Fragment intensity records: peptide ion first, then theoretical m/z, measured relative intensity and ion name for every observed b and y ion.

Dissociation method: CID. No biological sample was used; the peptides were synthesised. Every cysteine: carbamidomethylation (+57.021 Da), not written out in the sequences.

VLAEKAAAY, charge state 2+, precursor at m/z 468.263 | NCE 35
ion 182.081: 105 <y1>
ion 213.160: 333 <b2>
ion 253.118: 48 <y2>
ion 262.147: 1 <y5^2>
ion 271.171: 1 <b5^2>
ion 284.197: 40 <b3>
ion 324.155: 6 <y3>
ion 342.208: 7 <b7^2>
ion 362.187: 21 <y7^2>
ion 377.727: 14 <b8^2>
ion 395.193: 10 <y4>
ion 413.239: 27 <b4>
ion 418.729: 27 <y8^2>
ion 523.287: 37 <y5>
ion 541.334: 9 <b5>
ion 612.372: 12 <b6>
ion 652.330: 100 <y6>
ion 683.409: 69 <b7>
ion 723.367: 1000 <y7>
ion 754.446: 197 <b8>
ion 836.451: 34 <y8>

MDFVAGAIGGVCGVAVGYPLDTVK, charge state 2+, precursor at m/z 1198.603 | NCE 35
ion 347.229: 4 <y3>
ion 394.143: 29 <b3>
ion 462.256: 46 <y4>
ion 493.212: 15 <b4>
ion 564.249: 43 <b5>
ion 575.340: 46 <y5>
ion 609.840: 78 <y12^2>
ion 621.270: 43 <b6>
ion 672.393: 693 <y6>
ion 692.307: 135 <b7>
ion 739.390: 29 <y14^2>
ion 796.411: 33 <y16^2>
ion 805.391: 140 <b8>
ion 835.456: 166 <y7>
ion 862.413: 60 <b9>
ion 888.472: 55 <y18^2>
ion 892.477: 1000 <y8>
ion 916.982: 106 <y19^2>
ion 919.434: 136 <b10>
ion 952.501: 69 <y20^2>
ion 991.546: 250 <y9>
ion 1018.503: 258 <b11>
ion 1062.583: 600 <y10>
ion 1075.569: 622 <y22^2>
ion 1161.651: 311 <y11>
ion 1178.533: 157 <b12>
ion 1218.673: 291 <y12>
ion 1235.555: 101 <b13>
ion 1334.623: 363 <b14>
ion 1378.703: 612 <y13>
ion 1405.660: 219 <b15>
ion 1477.772: 122 <y14>
ion 1504.729: 556 <b16>
ion 1534.793: 283 <y15>
ion 1561.750: 203 <b17>
ion 1591.815: 740 <y16>
ion 1704.899: 292 <y17>
ion 1724.813: 423 <b18>
ion 1775.936: 89 <y18>
ion 1832.958: 164 <y19>
ion 1903.995: 63 <y20>
ion 1934.950: 73 <b20>

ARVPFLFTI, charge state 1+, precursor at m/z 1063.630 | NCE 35
ion 327.214: 218 <b3>
ion 380.218: 26 <y3>
ion 424.267: 56 <b4>
ion 493.302: 43 <y4>
ion 571.335: 283 <b5>
ion 640.370: 30 <y5>
ion 684.419: 376 <b6>
ion 737.423: 850 <y6>
ion 831.488: 686 <b7>
ion 836.492: 439 <y7>
ion 932.535: 1000 <b8>
ion 992.593: 89 <y8>

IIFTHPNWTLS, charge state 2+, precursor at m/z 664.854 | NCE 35
ion 219.134: 58 <y2>
ion 227.175: 44 <b2>
ion 320.182: 45 <y3>
ion 355.205: 5 <b6^2>
ion 374.244: 15 <b3>
ion 412.227: 4 <b7^2>
ion 427.711: 3 <y7^2>
ion 475.292: 17 <b4>
ion 478.235: 7 <y8^2>
ion 505.266: 41 <b8^2>
ion 506.261: 46 <y4>
ion 551.769: 59 <y9^2>
ion 555.790: 613 <b9^2>
ion 608.311: 45 <y10^2>
ion 612.332: 1000 <b10^2>
ion 612.350: 1000 <b5>
ion 620.304: 50 <y5>
ion 709.403: 9 <b6>
ion 717.357: 95 <y6>
ion 823.446: 92 <b7>
ion 854.416: 21 <y7>
ion 955.463: 43 <y8>
ion 1009.525: 368 <b8>
ion 1102.532: 237 <y9>
ion 1110.573: 567 <b9>
ion 1215.616: 6 <y10>
ion 1223.657: 19 <b10>

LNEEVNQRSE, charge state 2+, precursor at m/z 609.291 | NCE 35
ion 228.134: 207 <b2>
ion 235.092: 109 <y2>
ion 317.151: 2 <y5^2>
ion 357.177: 123 <b3>
ion 366.685: 5 <y6^2>
ion 391.194: 365 <y3>
ion 486.219: 200 <b4>
ion 492.249: 70 <b8^2>
ion 495.728: 96 <y8^2>
ion 519.252: 248 <y4>
ion 535.765: 236 <b9^2>
ion 552.749: 130 <y9^2>
ion 585.288: 260 <b5>
ion 633.295: 1000 <y5>
ion 699.331: 82 <b6>
ion 732.363: 463 <y6>
ion 827.389: 107 <b7>
ion 861.406: 349 <y7>
ion 983.490: 200 <b8>
ion 990.449: 418 <y8>
ion 1070.522: 32 <b9>
ion 1104.492: 27 <y9>

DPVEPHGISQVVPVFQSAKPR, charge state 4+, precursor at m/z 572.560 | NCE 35
ion 175.119: 19 <y1>
ion 213.087: 40 <b2>
ion 229.470: 23 <y6^3>
ion 272.172: 21 <y2>
ion 278.492: 5 <y7^3>
ion 279.672: 9 <y5^2>
ion 311.515: 8 <y8^3>
ion 312.155: 57 <b3>
ion 338.158: 19 <b6^2>
ion 343.866: 77 <y9^3>
ion 366.669: 24 <b7^2>
ion 376.889: 39 <y10^3>
ion 400.267: 28 <y3>
ion 417.235: 40 <y7^2>
ion 423.211: 47 <b8^2>
ion 441.198: 117 <b4>
ion 452.598: 9 <y12^3>
ion 466.727: 40 <b9^2>
ion 466.769: 40 <y8^2>
ion 471.304: 41 <y4>
ion 481.609: 63 <y13^3>
ion 515.296: 1000 <y9^2>
ion 519.303: 81 <y14^3>
ion 530.757: 70 <b10^2>
ion 538.251: 44 <b5>
ion 538.310: 44 <y15^3>
ion 558.336: 126 <y5>
ion 564.830: 397 <y10^2>
ion 580.291: 114 <b11^2>
ion 583.997: 182 <y16^3>
ion 614.364: 181 <y11^2>
ion 616.348: 479 <y17^3>
ion 629.825: 92 <b12^2>
ion 672.690: 13 <b19^3>
ion 675.310: 27 <b6>
ion 678.351: 60 <b13^2>
ion 678.393: 60 <y12^2>
ion 705.041: 7 <b20^3>
ion 721.909: 201 <y13^2>
ion 727.886: 25 <b14^2>
ion 732.331: 33 <b7>
ion 778.451: 23 <y14^2>
ion 801.420: 17 <b15^2>
ion 806.962: 24 <y15^2>
ion 833.463: 12 <y7>
ion 845.415: 28 <b8>
ion 865.449: 3 <b16^2>
ion 875.492: 8 <y16^2>
ion 924.018: 13 <y17^2>
ion 932.447: 10 <b9>
ion 932.531: 10 <y8>
ion 944.484: 5 <b18^2>
ion 988.539: 1 <y18^2>
ion 1029.584: 28 <y9>
ion 1060.506: 15 <b10>
ion 1086.600: 1 <y20^2>
ion 1128.652: 2 <y10>
ion 1159.574: 22 <b11>
ion 1258.643: 7 <b12>

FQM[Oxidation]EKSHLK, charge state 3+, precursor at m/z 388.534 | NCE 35
ion 147.113: 117 <y1>
ion 199.132: 26 <y3^2>
ion 260.197: 65 <y2>
ion 276.134: 263 <b2>
ion 340.657: 87 <b5^2>
ion 371.216: 714 <y6^2>
ion 423.170: 74 <b3>
ion 444.734: 1000 <y7^2>
ion 452.703: 172 <b7^2>
ion 484.288: 47 <y4>
ion 508.763: 488 <y8^2>
ion 509.245: 379 <b8^2>
ion 552.212: 29 <b4>
ion 612.383: 29 <y5>
ion 680.307: 14 <b5>
ion 741.425: 20 <y6>
ion 888.461: 4 <y7>

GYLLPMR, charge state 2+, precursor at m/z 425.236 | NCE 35
ion 175.119: 86 <y1>
ion 221.092: 248 <b2>
ion 306.159: 23 <y2>
ion 315.194: 72 <y5^2>
ion 334.176: 519 <b3>
ion 396.725: 573 <y6^2>
ion 403.212: 1000 <y3>
ion 447.260: 416 <b4>
ion 516.296: 590 <y4>
ion 544.313: 16 <b5>
ion 629.380: 499 <y5>
ion 675.353: 58 <b6>
ion 792.444: 6 <y6>

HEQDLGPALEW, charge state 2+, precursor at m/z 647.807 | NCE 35
ion 205.097: 261 <y1>
ion 267.109: 11 <b2>
ion 312.143: 4 <b5^2>
ion 334.140: 298 <y2>
ion 389.180: 30 <b7^2>
ion 395.167: 43 <b3>
ion 424.698: 65 <b8^2>
ion 447.224: 154 <y3>
ion 481.241: 318 <b9^2>
ion 510.194: 96 <b4>
ion 518.261: 26 <y4>
ion 545.762: 755 <b10^2>
ion 615.314: 249 <y5>
ion 623.278: 920 <b5>
ion 672.335: 788 <y6>
ion 680.300: 276 <b6>
ion 777.353: 28 <b7>
ion 785.419: 77 <y7>
ion 848.390: 417 <b8>
ion 900.446: 32 <y8>
ion 961.474: 1000 <b9>
ion 1028.505: 2 <y9>
ion 1090.516: 998 <b10>
ion 1157.547: 3 <y10>

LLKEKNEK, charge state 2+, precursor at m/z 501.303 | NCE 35
ion 147.113: 16 <y1>
ion 227.175: 105 <b2>
ion 276.155: 14 <y2>
ion 355.270: 24 <b3>
ion 388.219: 396 <y6^2>
ion 390.198: 86 <y3>
ion 444.761: 197 <y7^2>
ion 484.313: 1000 <b4>
ion 518.293: 210 <y4>
ion 612.408: 76 <b5>
ion 647.336: 417 <y5>
ion 775.431: 402 <y6>
ion 855.493: 222 <b7>
ion 888.515: 46 <y7>

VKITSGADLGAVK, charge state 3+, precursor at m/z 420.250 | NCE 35
ion 147.113: 74 <y1>
ion 159.113: 7 <y3^2>
ion 171.131: 37 <b3^2>
ion 228.171: 143 <b2>
ion 244.166: 127 <y5^2>
ion 246.181: 76 <y2>
ion 265.171: 57 <b5^2>
ion 293.682: 44 <b6^2>
ion 301.679: 148 <y6^2>
ion 317.218: 76 <y3>
ion 329.200: 196 <b7^2>
ion 337.198: 114 <y7^2>
ion 341.255: 59 <b3>
ion 365.708: 109 <y8^2>
ion 374.240: 1000 <y4>
ion 386.714: 322 <b8^2>
ion 409.224: 181 <y9^2>
ion 442.302: 135 <b4>
ion 443.256: 186 <b9^2>
ion 459.748: 22 <y10^2>
ion 487.324: 335 <y5>
ion 507.285: 69 <b11^2>
ion 516.290: 155 <y11^2>
ion 529.334: 204 <b5>
ion 556.819: 75 <b12^2>
ion 580.338: 252 <y12^2>
ion 586.356: 97 <b6>
ion 602.351: 588 <y6>
ion 657.393: 150 <b7>
ion 673.388: 72 <y7>
ion 730.409: 31 <y8>
ion 772.420: 187 <b8>
ion 817.441: 23 <y9>
ion 885.504: 2 <b9>
ion 918.489: 1 <y10>
ion 942.525: 2 <b10>
ion 1013.563: 19 <b11>

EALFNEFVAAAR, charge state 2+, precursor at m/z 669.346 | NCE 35
ion 201.087: 48 <b2>
ion 246.156: 291 <y2>
ion 314.171: 145 <b3>
ion 317.193: 355 <y3>
ion 382.208: 2 <y7^2>
ion 388.230: 1000 <y4>
ion 439.230: 18 <y8^2>
ion 461.239: 102 <b4>
ion 487.299: 562 <y5>
ion 512.764: 228 <y9^2>
ion 569.306: 500 <y10^2>
ion 575.282: 60 <b5>
ion 604.825: 50 <y11^2>
ion 634.367: 869 <y6>
ion 704.325: 107 <b6>
ion 763.410: 504 <y7>
ion 851.393: 67 <b7>
ion 877.453: 1000 <y8>
ion 950.462: 145 <b8>
ion 1021.499: 81 <b9>
ion 1024.521: 667 <y9>
ion 1092.536: 118 <b10>
ion 1137.605: 109 <y10>
ion 1163.573: 54 <b11>
ion 1208.642: 3 <y11>